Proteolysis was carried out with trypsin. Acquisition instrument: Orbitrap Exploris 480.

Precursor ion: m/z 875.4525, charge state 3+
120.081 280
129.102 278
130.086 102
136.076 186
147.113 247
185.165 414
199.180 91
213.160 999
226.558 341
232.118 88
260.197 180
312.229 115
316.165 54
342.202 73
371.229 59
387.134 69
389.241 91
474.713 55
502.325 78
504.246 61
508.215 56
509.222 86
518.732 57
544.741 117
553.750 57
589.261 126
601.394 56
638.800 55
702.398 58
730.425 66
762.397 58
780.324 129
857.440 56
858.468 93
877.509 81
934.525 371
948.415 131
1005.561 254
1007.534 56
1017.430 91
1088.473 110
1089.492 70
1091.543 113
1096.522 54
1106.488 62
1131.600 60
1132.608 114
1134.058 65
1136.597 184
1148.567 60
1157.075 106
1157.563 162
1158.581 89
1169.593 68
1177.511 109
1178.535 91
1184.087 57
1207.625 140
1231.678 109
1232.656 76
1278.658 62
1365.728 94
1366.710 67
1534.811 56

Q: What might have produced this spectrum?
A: VLVPDSAHGTNPASAAMAGFEVIELK
Estimated probability: 99%
Runners-up: nothing close

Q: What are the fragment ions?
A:
- immonium F, 120.081
- y1-H2O, 129.102
- y1-NH3, 130.086
- y1, 147.113
- a2, 185.165
- b2, 213.160
- y2, 260.197
- b3, 312.229
- internal EVI, 342.202
- y3-H2O, 371.229
- y3, 389.241
- y4, 502.325
- internal PDSAH, 508.215
- y5, 601.394
- y6, 730.425
- y7, 877.509
- y8, 934.525
- y9, 1005.561
- b11, 1091.543
- y10, 1136.597
- y23-NH3^2+, 1148.567
- y23^2+, 1157.075
- y11, 1207.625
- y12, 1278.658
- y13, 1365.728